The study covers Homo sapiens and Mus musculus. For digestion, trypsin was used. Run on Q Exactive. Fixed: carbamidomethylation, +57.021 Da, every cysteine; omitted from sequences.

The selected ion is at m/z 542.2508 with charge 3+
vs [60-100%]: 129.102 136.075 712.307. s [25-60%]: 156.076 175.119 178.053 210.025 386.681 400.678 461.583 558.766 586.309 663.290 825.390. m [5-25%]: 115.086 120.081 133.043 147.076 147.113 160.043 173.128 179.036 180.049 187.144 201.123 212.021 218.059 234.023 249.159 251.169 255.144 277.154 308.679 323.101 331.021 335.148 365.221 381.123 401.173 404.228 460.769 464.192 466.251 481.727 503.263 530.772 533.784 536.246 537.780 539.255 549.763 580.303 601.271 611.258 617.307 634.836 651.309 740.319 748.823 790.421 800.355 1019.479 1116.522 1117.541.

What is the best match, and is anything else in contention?
KCGYPGHLTFECR
Match confidence: almost certain, 99%

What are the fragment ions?
120.081 -> imm F, 133.043 -> imm C(cam), 136.075 -> imm Y, 175.119 -> y1, 335.148 -> y2, 381.123 -> int CGY, 400.678 -> b7++, 464.192 -> y3, 481.727 -> y7++, 536.246 -> parent-H2O+++, 549.763 -> y9-H2O++, 558.766 -> y9++, 611.258 -> y4, 663.290 -> b6, 712.307 -> y5, 748.823 -> y12++, 800.355 -> b7, 825.390 -> y6, 1019.479 -> y8, 1116.522 -> y9